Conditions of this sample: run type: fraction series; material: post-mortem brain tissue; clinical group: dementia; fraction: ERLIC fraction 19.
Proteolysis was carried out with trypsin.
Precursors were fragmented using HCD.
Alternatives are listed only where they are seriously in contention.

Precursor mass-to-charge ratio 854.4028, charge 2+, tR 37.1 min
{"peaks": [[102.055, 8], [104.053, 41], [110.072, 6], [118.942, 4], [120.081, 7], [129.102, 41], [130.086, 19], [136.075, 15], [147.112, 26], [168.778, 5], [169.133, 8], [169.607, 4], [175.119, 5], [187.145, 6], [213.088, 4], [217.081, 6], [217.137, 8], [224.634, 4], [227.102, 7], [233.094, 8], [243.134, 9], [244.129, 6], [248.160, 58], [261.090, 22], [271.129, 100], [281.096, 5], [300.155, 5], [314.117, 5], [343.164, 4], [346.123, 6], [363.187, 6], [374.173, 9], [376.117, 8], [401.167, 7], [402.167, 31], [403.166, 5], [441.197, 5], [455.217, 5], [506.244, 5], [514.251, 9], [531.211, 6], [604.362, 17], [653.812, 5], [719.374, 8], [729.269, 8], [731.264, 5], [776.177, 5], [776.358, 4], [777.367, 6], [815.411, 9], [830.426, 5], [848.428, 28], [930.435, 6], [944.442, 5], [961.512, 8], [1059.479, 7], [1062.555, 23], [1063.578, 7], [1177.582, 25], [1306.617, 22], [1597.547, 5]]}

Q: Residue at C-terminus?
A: Lysine [K].

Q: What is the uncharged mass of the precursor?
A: 1706.791 Da, calculated as (m/z − 1.00728) × 2.

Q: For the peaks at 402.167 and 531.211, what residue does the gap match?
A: Peak-to-peak difference 129.044; matches glutamate (E), residue mass 129.043.

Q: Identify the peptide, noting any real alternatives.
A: (ac)-DIMEDTIEDKLDTK
Posterior probability: 99%

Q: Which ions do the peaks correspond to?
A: b2 at 271.129, y2 at 248.160, imm M at 104.053, y1-H2O at 129.102, b3 at 402.167, y7 at 848.428, y1 at 147.112, y10 at 1177.582, y9 at 1062.555, int ME at 261.090, y11 at 1306.617, y1-NH3 at 130.086, y5 at 604.362, a2 at 243.134, a3 at 374.173, int ME-CO at 233.094, b6-H2O at 729.269, y8 at 961.512, int MED at 376.117, imm E at 102.055, int DK at 244.129, b4 at 531.211, y3 at 363.187, int EDT at 346.123, int DT at 217.081, y7-H2O at 830.426, y11++ at 653.812

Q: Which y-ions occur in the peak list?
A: y1, y2, y3, y5, y7, y8, y9, y10 and y11.

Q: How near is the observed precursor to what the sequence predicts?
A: We calculate m/z 854.4033, so the error is -0.6 ppm.

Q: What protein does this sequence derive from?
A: Syntaxin-binding protein 1 (STXBP1, P61764), residues 484 to 497.